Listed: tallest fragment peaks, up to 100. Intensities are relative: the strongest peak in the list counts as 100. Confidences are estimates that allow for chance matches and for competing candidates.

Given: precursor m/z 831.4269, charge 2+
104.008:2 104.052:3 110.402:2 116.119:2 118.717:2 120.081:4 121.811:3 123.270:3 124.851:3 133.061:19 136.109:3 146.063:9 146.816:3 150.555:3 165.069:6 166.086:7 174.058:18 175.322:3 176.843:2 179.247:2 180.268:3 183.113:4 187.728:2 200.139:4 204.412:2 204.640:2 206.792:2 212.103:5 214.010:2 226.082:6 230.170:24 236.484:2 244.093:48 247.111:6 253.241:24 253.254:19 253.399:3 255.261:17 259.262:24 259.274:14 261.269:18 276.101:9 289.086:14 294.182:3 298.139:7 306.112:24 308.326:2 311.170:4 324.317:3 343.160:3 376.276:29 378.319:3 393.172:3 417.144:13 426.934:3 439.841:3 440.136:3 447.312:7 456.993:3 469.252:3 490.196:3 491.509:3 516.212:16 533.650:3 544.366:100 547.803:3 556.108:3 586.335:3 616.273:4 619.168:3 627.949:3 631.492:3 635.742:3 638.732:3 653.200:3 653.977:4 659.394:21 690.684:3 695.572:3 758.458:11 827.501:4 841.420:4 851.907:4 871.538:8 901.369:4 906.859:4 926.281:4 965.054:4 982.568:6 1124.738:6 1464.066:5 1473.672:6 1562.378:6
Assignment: [Acetyl]-MDQVM[Oxidation]QLVDPAK[TMT6plex], probability 0.99
Share of listed intensity explained: 39% | Cleavages seen: 10 of 11 | Protein: Protein transport protein SEC61 subunit gamma and related proteins (MGAL_10B067002, A0A8B6DXB6) | Protein positions: 1-12 | Species: Mytilus galloprovincialis | Neutral mass: 1660.839 Da | Stretches of unproven order: M5-Q6
Fragment annotation:
y1	376.276
y2	447.312
y3	544.366
y4	659.394
y5	758.458
y6	871.538
b1	174.058
b2	289.086
b3	417.144
b4	516.212
y7-NH3	982.568
a1	146.063
internal-DQV	343.160
internal-DQVM[Oxidation]	490.196
immonium M	104.052
tag ion	230.170

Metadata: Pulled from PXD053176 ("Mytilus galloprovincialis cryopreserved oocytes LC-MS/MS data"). organism=Mytilus galloprovincialis. Sample conditions: material: oocytes; multiplexed conditions: seawater control, DMSO 1.5 M, ethylene glycol 1.5 M, each cryoprotectant with flash freezing or monitored slow freezing; fraction: 4. The digestion used trypsin. Data acquired on LTQ Orbitrap Elite.